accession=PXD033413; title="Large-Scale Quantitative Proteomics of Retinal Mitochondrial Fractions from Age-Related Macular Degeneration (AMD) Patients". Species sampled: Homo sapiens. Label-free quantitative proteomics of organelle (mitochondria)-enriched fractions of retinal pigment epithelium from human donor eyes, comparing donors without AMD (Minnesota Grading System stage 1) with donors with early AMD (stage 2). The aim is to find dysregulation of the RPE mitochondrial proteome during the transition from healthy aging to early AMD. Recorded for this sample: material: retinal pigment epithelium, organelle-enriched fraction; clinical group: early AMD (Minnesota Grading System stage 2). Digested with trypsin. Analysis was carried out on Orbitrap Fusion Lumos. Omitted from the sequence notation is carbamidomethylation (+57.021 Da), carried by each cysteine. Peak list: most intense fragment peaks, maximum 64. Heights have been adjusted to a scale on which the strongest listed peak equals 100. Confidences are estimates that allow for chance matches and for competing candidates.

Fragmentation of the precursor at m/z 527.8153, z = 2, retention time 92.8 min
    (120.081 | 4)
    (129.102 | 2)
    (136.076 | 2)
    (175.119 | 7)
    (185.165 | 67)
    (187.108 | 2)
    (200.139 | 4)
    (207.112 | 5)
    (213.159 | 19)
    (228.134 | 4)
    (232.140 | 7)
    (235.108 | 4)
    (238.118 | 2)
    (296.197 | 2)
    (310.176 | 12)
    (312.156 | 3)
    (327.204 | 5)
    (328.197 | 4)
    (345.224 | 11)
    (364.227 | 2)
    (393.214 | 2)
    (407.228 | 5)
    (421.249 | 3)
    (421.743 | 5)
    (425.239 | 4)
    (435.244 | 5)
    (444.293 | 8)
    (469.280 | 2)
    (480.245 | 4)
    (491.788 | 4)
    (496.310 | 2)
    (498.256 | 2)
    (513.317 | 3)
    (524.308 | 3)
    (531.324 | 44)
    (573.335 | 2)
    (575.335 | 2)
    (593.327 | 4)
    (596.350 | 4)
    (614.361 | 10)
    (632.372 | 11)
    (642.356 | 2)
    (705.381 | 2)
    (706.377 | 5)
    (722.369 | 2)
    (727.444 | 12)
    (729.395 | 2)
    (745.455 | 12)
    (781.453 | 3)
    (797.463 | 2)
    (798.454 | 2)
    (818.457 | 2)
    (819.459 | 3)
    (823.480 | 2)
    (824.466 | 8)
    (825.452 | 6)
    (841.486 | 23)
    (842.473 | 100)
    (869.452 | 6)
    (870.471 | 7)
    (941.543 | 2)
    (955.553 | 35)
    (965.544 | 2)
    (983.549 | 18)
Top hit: VIN[-17.0265]ITSVLGR
Estimated confidence: 75%
Also possible: none
What each peak is:
| m/z | ion |
|---|---|
| 175.119 | y1+ |
| 185.165 | a2+ |
| 187.108 | internal SV |
| 213.159 | b2+ |
| 232.140 | y2+ |
| 310.176 | b3+ |
| 312.156 | internal N[-17.0265]IT |
| 328.197 | y3-NH3+ |
| 345.224 | y3+ |
| 364.227 | y7-H2O++ |
| 421.743 | y8++ |
| 425.239 | internal IN[-17.0265]IT |
| 444.293 | y4+ |
| 469.280 | y9-H2O++ |
| 496.310 | a5+ |
| 513.317 | y5-H2O+ |
| 524.308 | b5+ |
| 531.324 | y5+ |
| 593.327 | b6-H2O+ |
| 614.361 | y6-H2O+ |
| 632.372 | y6+ |
| 727.444 | y7-H2O+ |
| 745.455 | y7+ |
| 824.466 | y8-H2O+ |
| 825.452 | y8-NH3+ |
| 842.473 | y8+ |
| 955.553 | y9+ |